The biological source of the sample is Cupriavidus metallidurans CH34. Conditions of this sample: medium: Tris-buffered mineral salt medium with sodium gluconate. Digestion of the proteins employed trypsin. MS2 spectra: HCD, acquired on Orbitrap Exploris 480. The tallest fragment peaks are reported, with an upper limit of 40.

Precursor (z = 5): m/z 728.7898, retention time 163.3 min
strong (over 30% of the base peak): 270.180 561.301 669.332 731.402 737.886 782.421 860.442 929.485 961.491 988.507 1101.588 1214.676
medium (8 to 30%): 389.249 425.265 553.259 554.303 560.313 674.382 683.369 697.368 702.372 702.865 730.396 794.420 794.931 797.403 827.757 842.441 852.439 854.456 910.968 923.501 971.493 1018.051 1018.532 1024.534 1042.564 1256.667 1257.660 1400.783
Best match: QTSGPVLERPGDLAALLTNLEAHDVLFIDEIHR (0.90)
Modifications: none
Chemical formula: C161H259N45O51
Monoisotopic mass: 3638.9057 Da
Bonds covered: 13 of 32
From protein: Holliday junction branch migration complex subunit RuvB (ruvB, Q1LRB7)
Location: 96-128
Species: Cupriavidus metallidurans
Neutral mass: 3638.913 Da
What each peak is:
mz,ion
425.265,y3
554.303,y4
669.332,y5
782.421,y6
929.485,y7
1042.564,y8
1256.667,y10
697.368,y11++
797.403,y13++
910.968,y15++
961.491,y16++
1018.051,y17++
683.369,b7
1101.588,y19-NH3++
553.259,b6-NH3
794.420,b8-H2O
702.372,b14-H2O++
702.865,b14-NH3++
737.886,b15-H2O++
794.931,b16-NH3++
1257.660,y10 M+1
Likely interfering peptide: GIVASTAALSVLLQEGIGDTIR/3 at m/z 728.75, with b3 270.180, y3 389.249, y5 561.301, y6 674.382, y7 731.402, y8 860.442, y9 988.507, y11 1214.676, y13 1400.783